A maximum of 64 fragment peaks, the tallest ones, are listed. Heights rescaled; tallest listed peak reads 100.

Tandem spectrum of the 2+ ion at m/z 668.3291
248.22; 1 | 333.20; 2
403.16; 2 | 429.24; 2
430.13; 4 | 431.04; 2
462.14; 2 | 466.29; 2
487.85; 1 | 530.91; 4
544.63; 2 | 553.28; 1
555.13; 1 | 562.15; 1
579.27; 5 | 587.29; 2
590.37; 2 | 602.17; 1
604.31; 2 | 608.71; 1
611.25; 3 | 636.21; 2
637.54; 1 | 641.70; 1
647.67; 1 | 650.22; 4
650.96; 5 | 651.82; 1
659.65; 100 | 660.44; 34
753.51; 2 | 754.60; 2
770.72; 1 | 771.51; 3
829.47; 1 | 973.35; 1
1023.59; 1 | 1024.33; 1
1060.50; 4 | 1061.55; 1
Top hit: QFSGYYKEASR (99%)
Mods: none | Calculated mass: 1334.6255 Da | Precursor mass error: +13.6 ppm | Explained intensity: 56% | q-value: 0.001 | Measured neutral mass: 1334.644 Da | Stretches of unproven order: S3-Y6, A9-R11
Annotated peaks:
mz,ion
333.20,y3
462.14,y4
530.91,y9^2
590.37,y5
604.31,y10^2
659.65,precursor-H2O^2
1060.50,y9
1061.55,y9 M+1

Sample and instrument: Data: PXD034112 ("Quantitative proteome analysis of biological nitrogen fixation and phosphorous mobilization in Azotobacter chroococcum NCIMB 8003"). The sample: organism: Azotobacter chroococcum; strain: NCIMB 8003; material: cells. Protein digestion was performed with trypsin. These are CID spectra acquired on Orbitrap Fusion. Fragment masses are of low resolution, good to about 0.5 m/z.